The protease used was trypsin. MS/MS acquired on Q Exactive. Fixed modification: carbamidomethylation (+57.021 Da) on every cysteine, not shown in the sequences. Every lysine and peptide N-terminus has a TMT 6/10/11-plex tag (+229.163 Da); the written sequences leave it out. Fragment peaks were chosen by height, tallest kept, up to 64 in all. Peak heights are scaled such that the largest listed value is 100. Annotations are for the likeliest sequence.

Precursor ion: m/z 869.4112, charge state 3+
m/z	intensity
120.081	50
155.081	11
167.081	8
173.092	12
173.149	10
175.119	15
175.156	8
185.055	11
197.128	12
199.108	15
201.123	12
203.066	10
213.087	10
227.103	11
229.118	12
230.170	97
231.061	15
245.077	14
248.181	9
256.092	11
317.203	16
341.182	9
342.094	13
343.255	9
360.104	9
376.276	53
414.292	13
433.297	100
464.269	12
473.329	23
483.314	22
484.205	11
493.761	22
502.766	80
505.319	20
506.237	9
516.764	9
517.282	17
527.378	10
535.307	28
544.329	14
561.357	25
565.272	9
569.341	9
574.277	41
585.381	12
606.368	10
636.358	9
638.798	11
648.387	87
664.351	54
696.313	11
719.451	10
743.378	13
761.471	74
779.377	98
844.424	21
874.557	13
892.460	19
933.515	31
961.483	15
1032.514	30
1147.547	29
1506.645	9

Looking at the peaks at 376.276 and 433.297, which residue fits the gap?
The residue mass of glycine (G) is 57.021, which matches the gap of 57.021.

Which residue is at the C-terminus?
K (lysine).

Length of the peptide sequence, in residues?
Residues: 19.

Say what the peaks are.
m/z 376.28: y1
m/z 433.30: y2
m/z 561.36: y3
m/z 648.39: y4
m/z 761.47: y5
m/z 874.56: y6
m/z 317.20: b1
m/z 464.27: b2
m/z 535.31: b3
m/z 664.35: b4
m/z 779.38: b5
m/z 892.46: b6
m/z 544.33: y3-NH3
m/z 961.48: b7-H3PO4
m/z 1032.51: b8-H3PO4
m/z 1147.55: b9-H3PO4
m/z 1506.65: b12-H3PO4
m/z 636.36: a4
m/z 201.12: internal-LS
m/z 203.07: internal-DD-CO
m/z 229.12: internal-DI
m/z 231.06: internal-DD
m/z 245.08: internal-ED
m/z 342.09: internal-DED-H2O
m/z 360.10: internal-DED
m/z 120.08: imm(F)
m/z 230.17: intact tag

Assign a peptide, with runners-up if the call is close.
SFAEDIS(ph)ADEDDQILSQGK
Posterior probability: 0.99

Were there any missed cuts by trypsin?
None were missed.

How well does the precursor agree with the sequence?
Against the calculated m/z of 869.4140, the error is -3.2 ppm.

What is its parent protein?
Ribosomal RNA processing protein 1 homolog B (RRP1B, Q14684), residues 344 to 362.

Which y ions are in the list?
y1, y2, y3, y4, y5 and y6.